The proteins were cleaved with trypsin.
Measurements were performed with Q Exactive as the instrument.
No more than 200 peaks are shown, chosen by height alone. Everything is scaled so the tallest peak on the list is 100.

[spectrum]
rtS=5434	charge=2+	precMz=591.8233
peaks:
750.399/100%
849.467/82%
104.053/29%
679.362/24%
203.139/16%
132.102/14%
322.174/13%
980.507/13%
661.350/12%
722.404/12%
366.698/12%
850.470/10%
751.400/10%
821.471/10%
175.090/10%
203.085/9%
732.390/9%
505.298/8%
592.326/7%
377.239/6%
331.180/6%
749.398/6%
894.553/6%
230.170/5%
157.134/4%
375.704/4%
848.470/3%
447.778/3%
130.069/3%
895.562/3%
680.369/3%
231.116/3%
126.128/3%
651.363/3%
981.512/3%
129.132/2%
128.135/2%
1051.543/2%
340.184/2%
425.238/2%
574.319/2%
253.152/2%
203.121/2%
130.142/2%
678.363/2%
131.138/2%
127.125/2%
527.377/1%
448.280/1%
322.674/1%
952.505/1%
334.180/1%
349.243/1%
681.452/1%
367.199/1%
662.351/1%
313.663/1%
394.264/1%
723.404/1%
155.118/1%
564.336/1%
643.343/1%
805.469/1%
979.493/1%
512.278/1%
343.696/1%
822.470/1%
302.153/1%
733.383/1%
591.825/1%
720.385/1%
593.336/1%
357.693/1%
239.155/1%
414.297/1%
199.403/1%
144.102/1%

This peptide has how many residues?
Number of residues: 9.

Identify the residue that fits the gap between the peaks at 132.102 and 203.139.
The spacing comes out at 71.037. That corresponds to alanine (A), residue mass 71.037.

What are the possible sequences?
[TMT6plex]-FQSSAVMAL [99%]

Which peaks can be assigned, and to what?
132.102: y1+
203.139: y2+
334.180: y3+
377.239: b1+
505.298: b2+
679.362: b4+
750.399: b5+
849.467: b6+
980.507: b7+
1051.543: b8+
574.319: b3-H2O+
661.350: b4-H2O+
732.390: b5-H2O+
349.243: a1+
564.336: a3+
651.363: a4+
722.404: a5+
821.471: a6+
591.825: precursor++
175.090: internal MA-CO
203.085: internal MA
203.121: internal VM-CO
231.116: internal VM
302.153: internal AVM
104.053: imm. M
230.170: tag ion
126.128: reporter ion
127.125: reporter ion
128.135: reporter ion
129.132: reporter ion
130.142: reporter ion
131.138: reporter ion
662.351: b4-H2O+ isotope
680.369: b4+ isotope
723.404: a5+ isotope
751.400: b5+ isotope
822.470: a6+ isotope
850.470: b6+ isotope
981.512: b7+ isotope

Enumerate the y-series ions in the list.
y1, y2 and y3.

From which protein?
Histone H3.1 (H3c1, P68433), residues 85 to 93 (not unique: other genes encoding it, 5).

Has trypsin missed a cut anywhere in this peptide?
No missed sites.